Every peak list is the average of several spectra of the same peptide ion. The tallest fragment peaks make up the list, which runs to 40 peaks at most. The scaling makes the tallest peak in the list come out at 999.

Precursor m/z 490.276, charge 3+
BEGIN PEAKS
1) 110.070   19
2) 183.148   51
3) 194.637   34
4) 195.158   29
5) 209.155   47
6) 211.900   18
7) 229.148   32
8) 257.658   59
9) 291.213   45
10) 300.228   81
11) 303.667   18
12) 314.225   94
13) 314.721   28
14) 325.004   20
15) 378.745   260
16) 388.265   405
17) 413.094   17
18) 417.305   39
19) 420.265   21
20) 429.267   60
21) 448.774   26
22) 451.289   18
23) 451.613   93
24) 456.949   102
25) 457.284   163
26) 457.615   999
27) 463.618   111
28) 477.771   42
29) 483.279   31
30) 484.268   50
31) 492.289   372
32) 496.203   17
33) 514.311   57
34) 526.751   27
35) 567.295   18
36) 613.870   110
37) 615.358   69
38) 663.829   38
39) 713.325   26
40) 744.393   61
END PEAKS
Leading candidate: [iTRAQ4plex]-K[iTRAQ4plex]PIETGS[Phospho]PK[iTRAQ4plex] (0.99)
Matched intensity: 78%
Interpreted peaks: 194.64 y2++, 209.16 b1++, 229.15 y3-H3PO4++, 257.66 y4-H3PO4++, 291.21 y1, 314.23 b3++, 378.75 b4++, 388.27 y2, 417.31 b1, 420.27 b5-H2O++, 429.27 b5++, 448.77 b6-H2O++, 457.28 y3-H3PO4, 457.62 precursor-H3PO4+++, 477.77 y8-H3PO4++, 484.27 precursor-H2O+++, 492.29 b7-H3PO4++, 514.31 y4-H3PO4, 526.75 y8++, 615.36 y5-H3PO4, 713.33 y5, 744.39 y6-H3PO4

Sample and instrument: Species: Plasmodium falciparum. These are HCD spectra.